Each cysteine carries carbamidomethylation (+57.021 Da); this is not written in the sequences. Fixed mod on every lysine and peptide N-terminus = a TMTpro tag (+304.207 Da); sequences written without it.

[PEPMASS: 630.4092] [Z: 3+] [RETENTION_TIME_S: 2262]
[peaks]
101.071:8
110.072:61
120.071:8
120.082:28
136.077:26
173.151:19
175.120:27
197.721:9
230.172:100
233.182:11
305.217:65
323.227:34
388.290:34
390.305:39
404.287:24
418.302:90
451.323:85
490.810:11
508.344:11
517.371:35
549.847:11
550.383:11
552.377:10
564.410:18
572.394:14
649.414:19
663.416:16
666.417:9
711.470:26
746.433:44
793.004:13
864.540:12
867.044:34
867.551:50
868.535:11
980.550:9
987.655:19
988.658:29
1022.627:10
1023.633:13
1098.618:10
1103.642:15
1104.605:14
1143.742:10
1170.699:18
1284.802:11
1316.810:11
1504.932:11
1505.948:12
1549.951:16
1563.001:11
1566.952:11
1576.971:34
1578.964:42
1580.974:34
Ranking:
1. LVNDKFIK 99%
Chemical formula: C70[13C]21H152N14[15N]6O21
Monoisotopic mass: 1888.1968 Da
Precursor error: +4.8 ppm
Bond coverage: 6 of 7
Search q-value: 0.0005
Protein's organism: Mus musculus
Peaks accounted for: 418.302: b1; 451.323: y1; 305.217: whole tag; 746.433: b4; 390.305: a1; 517.371: b2; 120.082: F immonium; 711.470: y3; 564.410: y2; 663.416: b6²⁺; 572.394: y4²⁺

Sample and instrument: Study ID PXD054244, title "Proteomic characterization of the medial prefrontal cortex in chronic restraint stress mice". The sample material stems from Mus musculus. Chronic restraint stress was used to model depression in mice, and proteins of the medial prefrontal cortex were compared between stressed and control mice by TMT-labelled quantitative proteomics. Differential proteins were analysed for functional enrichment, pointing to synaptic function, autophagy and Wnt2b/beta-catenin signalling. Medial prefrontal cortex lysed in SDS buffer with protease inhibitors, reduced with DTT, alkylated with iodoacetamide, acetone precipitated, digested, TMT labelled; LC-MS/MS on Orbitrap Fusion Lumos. The digesting enzyme was trypsin. The instrument was Orbitrap Fusion Lumos.